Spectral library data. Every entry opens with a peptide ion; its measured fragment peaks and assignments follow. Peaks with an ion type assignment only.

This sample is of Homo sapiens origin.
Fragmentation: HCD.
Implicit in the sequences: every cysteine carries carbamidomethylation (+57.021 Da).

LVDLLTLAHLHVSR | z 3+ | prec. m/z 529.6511
110.072/0.05 immonium H,
175.120/0.05 y1,
185.165/1.00 a2,
187.144/0.06 LT-CO internal,
201.123/0.24 DL-CO internal,
213.160/0.28 b2,
215.139/0.09 LT internal,
229.118/0.28 DL internal,
262.152/0.15 y2,
328.187/0.39 b3,
342.204/0.15 DLL internal,
361.219/0.04 y3,
374.714/0.08 y6²⁺,
410.233/0.22 y7²⁺,
443.247/0.06 DLLT internal,
466.777/0.19 y8²⁺,
498.279/0.33 y4,
517.299/0.31 y9²⁺,
564.832/0.06 y10-H2O²⁺,
573.844/0.37 y10²⁺,
611.362/0.24 y5,
630.389/0.08 y11²⁺,
687.897/0.49 y12²⁺,
748.419/0.58 y6,
819.457/0.54 y7,
932.542/0.35 y8,
1033.586/0.31 y9,
1146.680/0.07 y10
Match probability: 99%

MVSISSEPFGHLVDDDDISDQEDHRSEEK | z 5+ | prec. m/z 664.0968
129.103/0.08 y1-H2O,
147.113/0.05 y1,
157.061/0.05 SS-H2O internal,
173.129/0.84 SI-CO internal,
175.072/0.06 SS internal,
201.124/0.27 SI internal,
203.122/0.99 a2,
231.117/0.36 b2,
258.145/0.06 y2-H2O,
276.156/0.08 y2,
288.156/0.06 SIS internal,
300.138/0.17 b3-H2O,
318.149/0.16 b3,
393.199/0.14 y6²⁺,
413.223/0.08 b4-H2O,
439.210/0.06 PFGH internal,
453.866/0.06 y11³⁺,
461.116/0.05 DDDD internal,
552.293/0.08 PFGHL internal,
570.258/0.07 y9-H2O²⁺,
570.753/0.08 y9-NH3²⁺,
579.263/0.18 y9²⁺,
636.777/0.17 y10²⁺,
651.364/0.05 PFGHLV internal,
671.288/0.12 y11-H2O²⁺,
671.787/0.13 y11-NH3²⁺,
680.294/1.00 y11²⁺,
736.836/0.17 y12²⁺,
780.333/0.05 y20³⁺,
785.391/0.15 y6,
794.349/0.09 y13²⁺,
829.364/0.05 y21³⁺,
851.859/0.06 y14²⁺,
861.714/0.60 y22³⁺,
904.726/0.05 y23³⁺,
909.375/0.07 y15²⁺,
933.743/0.08 y24³⁺,
934.074/0.16 y24³⁺ 13C,
962.756/0.55 y25³⁺,
966.892/0.13 y16²⁺,
1016.425/0.11 y17²⁺,
1072.966/0.10 y18²⁺
Match probability: 99%

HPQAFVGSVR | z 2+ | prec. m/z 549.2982
110.072/0.32 immonium H,
120.081/0.02 immonium F,
158.093/0.01 y1-NH3,
175.120/0.21 y1,
198.124/0.02 PQ-CO internal,
217.109/0.08 b2-H2O,
226.119/0.21 PQ internal,
235.120/0.86 b2,
297.157/0.11 PQA internal,
345.168/0.46 b3-H2O,
418.243/0.10 y4,
444.224/0.02 PQAF internal,
480.769/0.31 y9²⁺,
517.311/0.07 y5,
540.292/1.00 parent-H2O²⁺,
543.292/0.02 PQAFV internal,
664.381/0.16 y6,
735.418/0.62 y7,
846.449/0.11 y8-NH3,
863.476/0.57 y8,
905.469/0.02 b9-H2O,
960.528/0.33 y9
Match probability: 99%

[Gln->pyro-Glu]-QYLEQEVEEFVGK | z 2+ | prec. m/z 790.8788
120.081/0.12 immonium F,
129.102/0.19 y1-H2O,
147.113/0.14 y1,
204.135/1.00 y2,
240.097/0.18 EQ-H2O internal,
243.134/0.24 LE internal,
258.108/0.55 EQ internal,
303.202/0.18 y3,
388.188/0.67 b3,
450.271/0.30 y4,
579.320/0.18 y5,
708.359/0.56 y6,
774.330/0.67 b6,
807.424/0.56 y7,
936.465/0.56 y8,
1047.496/0.27 y9-NH3,
1064.542/0.31 y9
Match probability: 99%

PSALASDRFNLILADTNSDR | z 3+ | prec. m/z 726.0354
120.081/0.06 immonium F,
157.096/0.19 a2,
157.133/0.06 AL-CO internal,
167.081/0.35 b2-H2O,
175.118/0.45 y1,
185.091/0.20 b2,
185.127/0.06 AL internal,
238.118/0.43 b3-H2O,
256.128/0.44 b3,
341.217/0.21 a4,
369.213/0.11 b4,
440.249/0.06 b5,
491.217/0.09 y4,
521.749/0.12 b10-NH3²⁺,
530.263/0.53 b10²⁺,
577.801/0.06 b11-H2O²⁺,
578.291/0.06 b11-NH3²⁺,
586.804/0.38 b11²⁺,
592.266/1.00 y5,
707.291/0.47 y6,
767.899/0.23 y13²⁺,
778.326/0.69 y7,
868.929/0.26 y15²⁺,
869.429/0.32 y15²⁺ 13C,
891.413/0.76 y8,
904.447/0.54 y16²⁺,
960.986/0.23 y17²⁺,
961.489/0.32 y17²⁺ 13C,
988.000/0.07 y18-NH3²⁺,
988.506/0.10 y18-NH3²⁺ 13C,
996.507/0.34 y18²⁺,
1004.498/0.23 y9,
1031.019/0.07 y19-H2O²⁺,
1040.024/0.50 y19²⁺,
1059.514/0.22 b10,
1117.586/0.07 y10,
1172.605/0.20 b11,
1285.687/0.13 b12
Match probability: 99%